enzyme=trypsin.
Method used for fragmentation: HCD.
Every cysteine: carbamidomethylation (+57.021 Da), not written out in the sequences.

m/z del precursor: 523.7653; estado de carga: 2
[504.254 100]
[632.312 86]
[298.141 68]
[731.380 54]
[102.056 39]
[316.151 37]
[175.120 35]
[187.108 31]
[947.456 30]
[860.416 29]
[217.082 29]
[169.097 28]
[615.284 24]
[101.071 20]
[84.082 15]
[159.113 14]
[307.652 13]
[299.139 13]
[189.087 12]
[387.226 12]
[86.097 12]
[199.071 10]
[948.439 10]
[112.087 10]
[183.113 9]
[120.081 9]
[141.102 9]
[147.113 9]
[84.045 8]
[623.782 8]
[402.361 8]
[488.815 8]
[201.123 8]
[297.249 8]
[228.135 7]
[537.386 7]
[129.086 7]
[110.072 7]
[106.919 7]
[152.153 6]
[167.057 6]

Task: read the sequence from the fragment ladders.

Precursor m/z = 523.7653, charge = 2+, neutral mass = 1045.516 Da.

y series, reading in from the C-terminus, initial value water plus a proton (19.018):
y1 175.120: +156.102 = R
y ion 504.254: +329.134 = an open gap
y ion 632.312: +128.058 = Q
y ion 731.380: +99.068 = V
y ion 860.416: +129.036 = E
y ion 947.456: +87.040 = S
From the last y ion to the intact peptide (MH+): 99.07 = V

b ions read from the N-terminal end; the starting point is a proton (1.007):
b2 187.108: +186.101 = a gap consistent with S + V
b3 316.151: +129.043 = E

Combined: VSEVQ[329.134]R. These steps give only the mass of each gap.

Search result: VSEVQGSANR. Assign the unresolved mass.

- GSAN: calculated 329.134, observed 329.134
Its calculated mass is 1045.515 Da, and the precursor gives 1045.516.

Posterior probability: 99%
Annotated peaks: imm(E-H2O) (84.045), imm(Q) (101.071), imm(E) (102.056), imm(R-NH3) (112.087), a2 (159.113), b2-H2O (169.097), y1 (175.120), b2 (187.108), internal-SE-CO (189.087), internal-SE-H2O (199.071), internal-SE (217.082), internal-VQ (228.135), b3-H2O (298.141), y6-H2O++ (307.652), b3 (316.151), y5 (504.254), y6-NH3 (615.284), y6 (632.312), y7 (731.380), y8 (860.416), y9 (947.456)